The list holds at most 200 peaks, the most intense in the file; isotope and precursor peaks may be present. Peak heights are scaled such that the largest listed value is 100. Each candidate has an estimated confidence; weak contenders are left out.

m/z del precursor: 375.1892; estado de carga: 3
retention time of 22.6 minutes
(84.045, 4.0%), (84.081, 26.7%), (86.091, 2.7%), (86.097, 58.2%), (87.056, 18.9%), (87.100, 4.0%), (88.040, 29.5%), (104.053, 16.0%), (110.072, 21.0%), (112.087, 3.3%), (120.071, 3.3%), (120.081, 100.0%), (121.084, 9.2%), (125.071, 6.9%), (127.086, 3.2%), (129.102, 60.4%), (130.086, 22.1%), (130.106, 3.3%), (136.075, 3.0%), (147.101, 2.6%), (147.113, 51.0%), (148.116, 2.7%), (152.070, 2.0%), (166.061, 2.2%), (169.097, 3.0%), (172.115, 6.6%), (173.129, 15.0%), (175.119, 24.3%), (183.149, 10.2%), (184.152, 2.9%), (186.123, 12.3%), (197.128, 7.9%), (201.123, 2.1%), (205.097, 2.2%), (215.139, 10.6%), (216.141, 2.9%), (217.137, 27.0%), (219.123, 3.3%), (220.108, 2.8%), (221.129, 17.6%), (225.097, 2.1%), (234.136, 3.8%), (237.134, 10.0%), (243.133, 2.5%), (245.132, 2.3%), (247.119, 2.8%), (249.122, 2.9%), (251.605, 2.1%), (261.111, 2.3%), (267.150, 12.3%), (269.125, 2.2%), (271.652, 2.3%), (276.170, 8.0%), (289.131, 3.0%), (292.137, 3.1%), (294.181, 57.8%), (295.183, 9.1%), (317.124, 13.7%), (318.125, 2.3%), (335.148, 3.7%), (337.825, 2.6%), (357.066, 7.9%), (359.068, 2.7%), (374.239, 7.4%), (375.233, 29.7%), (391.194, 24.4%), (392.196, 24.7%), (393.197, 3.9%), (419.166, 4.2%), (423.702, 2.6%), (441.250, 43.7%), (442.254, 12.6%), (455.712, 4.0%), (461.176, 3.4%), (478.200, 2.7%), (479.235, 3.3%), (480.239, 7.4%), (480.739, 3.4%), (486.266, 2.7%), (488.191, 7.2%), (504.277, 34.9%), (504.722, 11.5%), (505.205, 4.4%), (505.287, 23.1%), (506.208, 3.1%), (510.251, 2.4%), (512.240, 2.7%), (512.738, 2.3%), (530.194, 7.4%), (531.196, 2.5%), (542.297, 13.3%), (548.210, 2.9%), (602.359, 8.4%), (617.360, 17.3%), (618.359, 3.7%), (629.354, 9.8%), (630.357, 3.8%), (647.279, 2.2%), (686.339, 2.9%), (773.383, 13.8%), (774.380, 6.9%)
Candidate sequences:
- NVHSGSTFFK, almost certain
Mods: none
Calculated mass: 1122.5458 Da
Backbone bonds with an ion: 5 of 9
Protein: Inter-alpha-trypsin inhibitor heavy chain H4 (ITIH4, Q14624)
Position in protein: 617-626
Species: Homo sapiens
Residues the ladder does not order: N1-H3, S4-S6
Labelled peaks:
ion	m/z
immonium F	120.081
y1-H2O	129.102
y2	294.181
y1	147.113
y3	441.250
immonium K-NH3	84.081
y1-NH3	130.086
immonium H	110.072
a1	87.056
y3^2	221.129
y7	773.383
y4	542.297
y3 13C	442.254
a2	186.123
immonium F 13C	121.084
y2 13C	295.183
y2-H2O	276.170
y7 13C	774.380
y1-H2O 13C	130.106
b5-NH3	478.200
y1 13C	148.116
y4^2	271.652

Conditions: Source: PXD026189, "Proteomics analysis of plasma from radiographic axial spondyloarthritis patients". Sample organism: Homo sapiens. Sample details: material: depleted plasma; time: baseline; treatment: none (pre-treatment); clinical group: axial spondyloarthritis, non-responder. The proteins underwent trypsin digestion. The measurements were made on Q Exactive HF.